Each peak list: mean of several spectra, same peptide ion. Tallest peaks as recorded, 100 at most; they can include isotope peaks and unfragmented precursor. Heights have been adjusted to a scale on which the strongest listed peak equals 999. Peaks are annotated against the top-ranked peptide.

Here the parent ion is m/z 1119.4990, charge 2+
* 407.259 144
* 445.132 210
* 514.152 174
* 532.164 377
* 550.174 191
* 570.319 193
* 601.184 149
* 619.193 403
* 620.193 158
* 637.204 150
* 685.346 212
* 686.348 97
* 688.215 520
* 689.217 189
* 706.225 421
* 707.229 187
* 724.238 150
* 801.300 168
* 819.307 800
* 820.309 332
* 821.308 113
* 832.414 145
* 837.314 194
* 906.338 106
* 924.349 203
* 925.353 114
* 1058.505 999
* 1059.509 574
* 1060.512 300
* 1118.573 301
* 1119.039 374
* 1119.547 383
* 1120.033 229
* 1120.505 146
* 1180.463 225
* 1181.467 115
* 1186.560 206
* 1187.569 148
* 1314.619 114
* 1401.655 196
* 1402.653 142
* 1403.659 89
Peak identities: y3 = 407.259; y4 = 570.319; y5 = 685.346; y6 = 832.414; y8 = 1058.505; y9 = 1186.560; y10 = 1314.619; y11 = 1401.655; b5 = 550.174; b6 = 637.204; b7 = 724.238; b8 = 837.314; b9 = 924.349; b11 = 1180.463; b4-H2O = 445.132; b5-H2O = 532.164; b6-H2O = 619.193; b7-H2O = 706.225; b8-H2O = 819.307; b9-H2O = 906.338; b6-H2O 13C = 620.193; y5 13C = 686.348; b7-H2O 13C = 707.229; b8-H2O 13C = 820.309; b8-H2O 13C2 = 821.308; b9 13C = 925.353; y8 13C = 1059.509; y8 13C2 = 1060.512; b11 13C = 1181.467; y9 13C = 1187.569; y11 13C = 1402.653; y11 13C2 = 1403.659
Proposed peptides:
1. [Acetyl]-MDSSSSSLSQQPEFDYLFK (99%)
Elemental formula: C98H144N22O36S; Residues the ladder does not order: M1-S5, P12-E13, L17-K19

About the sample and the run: Biological source: Zea mays. Fragmented by CID.